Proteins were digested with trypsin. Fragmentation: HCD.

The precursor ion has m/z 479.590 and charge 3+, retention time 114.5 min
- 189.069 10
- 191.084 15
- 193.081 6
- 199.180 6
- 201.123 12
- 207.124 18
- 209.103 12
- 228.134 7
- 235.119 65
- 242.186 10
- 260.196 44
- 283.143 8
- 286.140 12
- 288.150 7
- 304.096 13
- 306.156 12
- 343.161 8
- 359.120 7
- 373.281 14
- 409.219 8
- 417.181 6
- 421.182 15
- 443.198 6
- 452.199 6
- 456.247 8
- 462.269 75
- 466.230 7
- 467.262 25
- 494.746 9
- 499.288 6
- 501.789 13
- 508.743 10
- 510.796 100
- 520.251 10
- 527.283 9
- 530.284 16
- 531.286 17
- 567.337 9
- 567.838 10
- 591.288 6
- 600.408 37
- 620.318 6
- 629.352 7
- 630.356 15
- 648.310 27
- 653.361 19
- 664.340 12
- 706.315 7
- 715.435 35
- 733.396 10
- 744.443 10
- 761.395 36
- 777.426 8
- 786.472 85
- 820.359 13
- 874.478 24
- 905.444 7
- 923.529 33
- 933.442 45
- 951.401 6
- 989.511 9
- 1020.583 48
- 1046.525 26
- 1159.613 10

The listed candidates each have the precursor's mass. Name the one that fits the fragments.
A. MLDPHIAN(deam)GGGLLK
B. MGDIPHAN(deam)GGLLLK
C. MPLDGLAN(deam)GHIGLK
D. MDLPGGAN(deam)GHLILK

B.

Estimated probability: 0.99
Ion assignments: b2+ (189.069), int. PH-CO (207.124), int. HA (209.103), int. GGL (228.134), int. PH (235.119), y2-H2O+ (242.186), y2+ (260.196), int. GDI (286.140), b3+ (304.096), int. PHA (306.156), int. N(deam)GGL (343.161), y3+ (373.281), b4+ (417.181), int. PHAN(deam) (421.182), y9++ (462.269), y10++ (510.796), y11++ (567.337), y11++ iso1 (567.838), y6+ (600.408), y13++ (653.361), y7+ (715.435), y8+ (786.472), y9+ (923.529), b10+ (951.401), y10+ (1020.583)